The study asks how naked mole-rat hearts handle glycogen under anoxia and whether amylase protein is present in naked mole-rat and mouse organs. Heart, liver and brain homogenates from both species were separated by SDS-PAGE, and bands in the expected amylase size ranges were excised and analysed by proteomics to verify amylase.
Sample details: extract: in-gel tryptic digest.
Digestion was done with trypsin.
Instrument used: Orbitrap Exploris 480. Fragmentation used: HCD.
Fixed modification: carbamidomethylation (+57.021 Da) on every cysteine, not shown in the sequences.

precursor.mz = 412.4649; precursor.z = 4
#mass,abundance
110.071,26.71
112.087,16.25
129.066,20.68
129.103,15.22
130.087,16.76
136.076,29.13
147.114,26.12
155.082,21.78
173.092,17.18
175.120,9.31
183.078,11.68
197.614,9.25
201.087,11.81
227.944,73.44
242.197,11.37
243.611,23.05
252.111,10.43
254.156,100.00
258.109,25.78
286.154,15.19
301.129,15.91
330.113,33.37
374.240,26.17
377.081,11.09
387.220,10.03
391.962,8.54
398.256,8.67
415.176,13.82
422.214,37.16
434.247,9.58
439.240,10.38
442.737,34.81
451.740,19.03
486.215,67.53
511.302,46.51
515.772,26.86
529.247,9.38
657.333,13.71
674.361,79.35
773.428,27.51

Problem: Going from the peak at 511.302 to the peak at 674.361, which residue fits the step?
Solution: The peaks are 163.059 apart, matching tyrosine (Y) with residue mass 163.063.

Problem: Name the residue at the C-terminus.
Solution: It is lysine (K).

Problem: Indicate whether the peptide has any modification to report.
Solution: Yes. Present: oxidation on M3.

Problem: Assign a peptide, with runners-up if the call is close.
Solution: EAM[+15.9949]RIGAEVYHNLK [0.99]

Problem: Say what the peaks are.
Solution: immonium H = 110.071; immonium R-NH3 = 112.087; int. GA = 129.066; y(1)-H2O = 129.103; y(1)-NH3 = 130.087; immonium Y = 136.076; y(1) = 147.114; a(2) = 173.092; b(2)-H2O = 183.078; b(2) = 201.087; b(4)-H2O++ = 243.611; int. HN = 252.111; int. GAE = 258.109; int. YH = 301.129; b(3)-H2O = 330.113; y(3) = 374.240; y(6)++ = 387.220; int. YHN = 415.176; y(7)-H2O++ = 442.737; y(7)++ = 451.740; b(4)-H2O = 486.215; y(4) = 511.302; y(9)++ = 515.772; y(5)-NH3 = 657.333; y(5) = 674.361; y(6) = 773.428

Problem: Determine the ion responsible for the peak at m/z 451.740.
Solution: The peak at m/z 451.740 is assigned to y(7)++, which represents the last 7 residues (EVYHNLK), charge 2+.